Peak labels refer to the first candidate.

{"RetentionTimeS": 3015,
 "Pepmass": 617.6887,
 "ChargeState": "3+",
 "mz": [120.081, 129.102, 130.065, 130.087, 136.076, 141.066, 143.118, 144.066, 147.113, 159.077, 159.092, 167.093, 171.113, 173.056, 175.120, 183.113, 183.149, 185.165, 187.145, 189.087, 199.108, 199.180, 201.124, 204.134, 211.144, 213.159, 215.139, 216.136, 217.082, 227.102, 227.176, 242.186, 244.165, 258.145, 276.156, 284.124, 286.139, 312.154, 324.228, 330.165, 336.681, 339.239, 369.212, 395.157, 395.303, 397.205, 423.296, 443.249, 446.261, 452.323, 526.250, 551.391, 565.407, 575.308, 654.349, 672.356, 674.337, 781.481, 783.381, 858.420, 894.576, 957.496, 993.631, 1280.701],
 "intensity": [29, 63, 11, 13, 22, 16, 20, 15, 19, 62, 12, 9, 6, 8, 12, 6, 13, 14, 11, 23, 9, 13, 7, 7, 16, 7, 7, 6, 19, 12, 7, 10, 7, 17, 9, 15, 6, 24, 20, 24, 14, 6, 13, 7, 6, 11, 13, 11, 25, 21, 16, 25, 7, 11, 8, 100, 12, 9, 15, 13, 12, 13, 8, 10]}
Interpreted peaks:
y1: 147.11
y2: 276.16
y4: 446.26
y5: 575.31
y6: 672.36
y6^2: 336.68
y7: 858.42
y8: 957.50
y11: 1280.70
b2: 217.08
b3: 330.17
b4: 443.25
b7: 781.48
b8: 894.58
b9: 993.63
y1-18: 129.10
y1-17: 130.09
y2-18: 258.15
y6-18: 654.35
b3-18: 312.15
a2: 189.09
internal PEG: 284.12
internal PLL: 324.23
internal IKP: 339.24
internal PEGL: 397.21
internal PLLV: 423.30
internal IIKP: 452.32
internal PEGLE: 526.25
Assignment: DTIIKPLLVE(cam)PEGLEK
Confidence: 0.90
Mods: carbamidomethylation on E10
Molecular formula: C84H143N19O27
Organism: Bos taurus

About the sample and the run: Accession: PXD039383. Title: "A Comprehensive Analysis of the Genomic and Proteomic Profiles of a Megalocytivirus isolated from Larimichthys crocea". Sample organism: Megalocytivirus sp. Proteolysis: trypsin. Instrument: Q Exactive HF, HCD.